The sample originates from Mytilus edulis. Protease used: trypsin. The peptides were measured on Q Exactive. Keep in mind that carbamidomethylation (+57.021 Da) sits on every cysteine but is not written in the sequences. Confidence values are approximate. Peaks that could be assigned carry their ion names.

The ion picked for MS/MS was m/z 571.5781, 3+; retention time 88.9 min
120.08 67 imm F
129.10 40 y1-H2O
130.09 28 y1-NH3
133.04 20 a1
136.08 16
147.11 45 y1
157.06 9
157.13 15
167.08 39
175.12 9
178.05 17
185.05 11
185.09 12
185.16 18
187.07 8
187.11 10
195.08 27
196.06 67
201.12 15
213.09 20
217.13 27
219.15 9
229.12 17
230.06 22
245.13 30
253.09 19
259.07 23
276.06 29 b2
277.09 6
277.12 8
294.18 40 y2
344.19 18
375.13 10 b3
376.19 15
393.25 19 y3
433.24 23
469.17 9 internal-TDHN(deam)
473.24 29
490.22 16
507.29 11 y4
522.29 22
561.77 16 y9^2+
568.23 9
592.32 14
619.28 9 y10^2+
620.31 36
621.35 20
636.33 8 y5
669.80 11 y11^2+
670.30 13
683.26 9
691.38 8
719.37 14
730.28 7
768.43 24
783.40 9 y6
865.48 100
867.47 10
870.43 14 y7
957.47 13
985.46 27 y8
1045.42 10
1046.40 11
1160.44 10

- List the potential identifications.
  CDVTDHN(deam)SFENVFK
ID confidence: 99%
Competing matches: nothing close

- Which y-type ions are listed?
  y1, y2, y3, y4, y5, y6, y7, y8, y9, y10 and y11.

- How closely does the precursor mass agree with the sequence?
  Calculated m/z 571.5789 implies an error of -1.4 ppm.